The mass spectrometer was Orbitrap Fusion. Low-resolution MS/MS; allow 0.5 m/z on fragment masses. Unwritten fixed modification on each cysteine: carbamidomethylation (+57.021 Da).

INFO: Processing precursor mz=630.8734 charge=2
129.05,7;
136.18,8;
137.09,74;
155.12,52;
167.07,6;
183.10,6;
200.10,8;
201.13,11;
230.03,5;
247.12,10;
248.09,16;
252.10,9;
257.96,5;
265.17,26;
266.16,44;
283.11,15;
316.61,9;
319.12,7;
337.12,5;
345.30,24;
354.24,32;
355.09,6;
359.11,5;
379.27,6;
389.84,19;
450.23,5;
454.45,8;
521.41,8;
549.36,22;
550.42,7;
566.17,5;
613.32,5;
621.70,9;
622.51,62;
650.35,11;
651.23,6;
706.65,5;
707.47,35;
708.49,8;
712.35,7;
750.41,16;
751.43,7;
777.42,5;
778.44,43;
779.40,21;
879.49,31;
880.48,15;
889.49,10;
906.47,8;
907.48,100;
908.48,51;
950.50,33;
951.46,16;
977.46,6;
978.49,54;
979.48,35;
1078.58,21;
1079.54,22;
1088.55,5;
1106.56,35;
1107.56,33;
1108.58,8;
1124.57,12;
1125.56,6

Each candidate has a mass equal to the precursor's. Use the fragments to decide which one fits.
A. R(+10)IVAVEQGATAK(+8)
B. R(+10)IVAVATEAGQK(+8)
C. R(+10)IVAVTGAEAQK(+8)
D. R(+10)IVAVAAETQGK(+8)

C: R(+10)IVAVTGAEAQK(+8). Series b and y, matched ions: 6 for A, 8 for B, 15 for C and 6 for D.

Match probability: 0.99
Peak identities:
m/z 155.12: y1
m/z 283.11: y2
m/z 354.24: y3
m/z 712.35: y7
m/z 379.27: b3
m/z 450.23: b4
m/z 549.36: b5
m/z 650.35: b6
m/z 707.47: b7
m/z 778.44: b8
m/z 389.84: b8^2
m/z 907.48: b9
m/z 454.45: b9^2
m/z 978.49: b10
m/z 1106.56: b11
m/z 137.09: y1-H2O
m/z 265.17: y2-H2O
m/z 266.16: y2-NH3
m/z 337.12: y3-NH3
m/z 889.49: b9-H2O
m/z 1088.55: b11-H2O
m/z 252.10: a2
m/z 521.41: a5
m/z 1078.58: a11
m/z 621.70: precursor-H2O^2
m/z 355.09: y3 M+1
m/z 550.42: b5 M+1
m/z 651.23: b6 M+1
m/z 708.49: b7 M+1
m/z 779.40: b8 M+1
m/z 908.48: b9 M+1
m/z 979.48: b10 M+1